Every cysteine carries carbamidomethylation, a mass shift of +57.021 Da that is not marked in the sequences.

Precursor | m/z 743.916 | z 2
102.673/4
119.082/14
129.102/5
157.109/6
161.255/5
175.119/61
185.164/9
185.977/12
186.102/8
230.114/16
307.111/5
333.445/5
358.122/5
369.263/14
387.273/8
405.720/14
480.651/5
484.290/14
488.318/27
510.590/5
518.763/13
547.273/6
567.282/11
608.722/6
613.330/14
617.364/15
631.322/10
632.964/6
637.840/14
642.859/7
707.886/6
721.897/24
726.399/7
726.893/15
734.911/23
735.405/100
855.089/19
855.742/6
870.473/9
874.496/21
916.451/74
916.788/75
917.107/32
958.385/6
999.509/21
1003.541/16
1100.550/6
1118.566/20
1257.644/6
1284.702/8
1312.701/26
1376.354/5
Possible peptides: {"VIRDEKEEITVR": 0.99}
PTMs: none | Chemical formula: C63H111N19O22 | Calculated mass: 1485.8151 Da | Share of listed intensity explained: 49% | Cleavages seen: 7 of 11 | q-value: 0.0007 | Protein match: Vit-6 (WBGene00278499, A0A2A6BXK3) | Residues: 585-596
Ions assigned: y1-H2O at 157.109, y1 at 175.119, a2 at 185.164, b3 at 369.263, b4 at 484.290, y4 at 488.318, b5 at 613.330, y5 at 617.364, y10++ at 637.840, p-H2O++ at 734.911, p-NH3++ at 735.405, b7 at 870.473, y7 at 874.496, b8 at 999.509, y8 at 1003.541, y9-H2O at 1100.550, y9 at 1118.566, y10-NH3 at 1257.644, b11 at 1312.701

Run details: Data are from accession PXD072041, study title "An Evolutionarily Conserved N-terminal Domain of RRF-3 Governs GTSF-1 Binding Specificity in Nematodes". The study covers Caenorhabditis briggsae and Pristionchus pacificus. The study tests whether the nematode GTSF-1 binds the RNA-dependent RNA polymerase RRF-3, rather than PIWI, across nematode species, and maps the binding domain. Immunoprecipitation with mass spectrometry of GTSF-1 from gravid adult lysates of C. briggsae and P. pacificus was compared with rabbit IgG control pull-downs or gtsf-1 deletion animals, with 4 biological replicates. Experimental condition: material: whole animals (gravid adults); genotype: wild type; treatment: IgG control (rabbit IgG); time: adult; extract: immunoprecipitation. Digestion enzyme: trypsin. The fragmentation method was HCD, and the measurements were made on Q Exactive Plus.